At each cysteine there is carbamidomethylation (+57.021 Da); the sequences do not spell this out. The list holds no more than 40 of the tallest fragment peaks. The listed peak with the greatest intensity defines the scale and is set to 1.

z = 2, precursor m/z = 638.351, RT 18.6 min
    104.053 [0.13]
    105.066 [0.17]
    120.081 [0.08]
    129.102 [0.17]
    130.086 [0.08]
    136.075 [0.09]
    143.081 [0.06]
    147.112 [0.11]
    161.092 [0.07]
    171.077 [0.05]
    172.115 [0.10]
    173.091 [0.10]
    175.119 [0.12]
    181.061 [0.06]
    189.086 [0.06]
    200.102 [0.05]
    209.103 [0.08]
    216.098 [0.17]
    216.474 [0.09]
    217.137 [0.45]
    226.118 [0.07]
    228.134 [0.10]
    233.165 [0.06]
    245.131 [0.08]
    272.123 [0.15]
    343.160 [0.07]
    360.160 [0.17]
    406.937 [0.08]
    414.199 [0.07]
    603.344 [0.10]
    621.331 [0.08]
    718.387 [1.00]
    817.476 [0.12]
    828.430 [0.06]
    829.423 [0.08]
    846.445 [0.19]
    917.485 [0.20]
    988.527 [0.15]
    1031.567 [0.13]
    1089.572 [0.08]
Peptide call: MIDVTIAEQKK, secure
PTMs: none
Elemental formula: C55H98N14O18S
Monoisotopic mass: 1274.6904 Da
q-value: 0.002
Source protein: Uncharacterized protein (H312_00433, A0A059F5D5)
Position in protein: 265-275
Species: Anncaliia algerae
Measured neutral mass: 1274.687 Da
Order not fixed by the main ion series: M1-I2, T5-I6, A7-K10
Explained peaks:
  147.112 y1
  603.344 y5
  817.476 y7
  1031.567 y9
  245.131 b2
  360.160 b3
  129.102 y1-H2O
  130.086 y1-NH3
  217.137 a2
  104.053 imm(M)

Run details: The biological source of the sample is Anncaliia algerae. Conditions of this sample: material: purified polar tubes from germinated spores; extract: 2.5% SDS extract. Proteins were subjected to digestion with trypsin. MS2 spectra: HCD, acquired on Q Exactive HF.